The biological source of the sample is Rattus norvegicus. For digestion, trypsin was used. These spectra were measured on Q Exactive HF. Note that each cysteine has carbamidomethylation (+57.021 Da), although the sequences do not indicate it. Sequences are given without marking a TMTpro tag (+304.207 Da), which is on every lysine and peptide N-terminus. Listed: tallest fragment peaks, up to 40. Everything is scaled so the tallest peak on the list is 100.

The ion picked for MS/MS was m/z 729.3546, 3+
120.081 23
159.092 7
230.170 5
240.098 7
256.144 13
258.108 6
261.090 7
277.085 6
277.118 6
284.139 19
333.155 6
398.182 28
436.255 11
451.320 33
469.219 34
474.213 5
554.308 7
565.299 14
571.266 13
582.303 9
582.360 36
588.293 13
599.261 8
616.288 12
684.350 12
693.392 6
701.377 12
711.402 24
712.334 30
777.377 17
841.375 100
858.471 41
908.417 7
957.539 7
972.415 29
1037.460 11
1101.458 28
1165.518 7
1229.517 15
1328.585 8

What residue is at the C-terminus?
It is lysine (K).

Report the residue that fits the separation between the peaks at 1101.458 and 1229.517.
With a residue mass of 128.059, glutamine (Q) matches the gap of 128.059.

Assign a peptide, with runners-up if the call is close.
MEM[Oxidation]EMEQVFEMK (99%)

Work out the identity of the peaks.
120.081 imm. F | 240.098 EQ-H2O internal | 258.108 EQ internal | 261.090 EM internal | 277.085 EM[Oxidation] internal | 277.118 FE internal | 436.255 b1 | 451.320 y1 | 565.299 b2 | 582.360 y2 | 693.392 y3-H2O | 711.402 y3 | 712.334 b3 | 777.377 b4-CH4SO | 841.375 b4 | 858.471 y4 | 908.417 b5-CH4SO | 957.539 y5 | 972.415 b5 | 1037.460 b6-CH4SO | 1101.458 b6 | 1165.518 b7-CH4SO | 1229.517 b7 | 1328.585 b8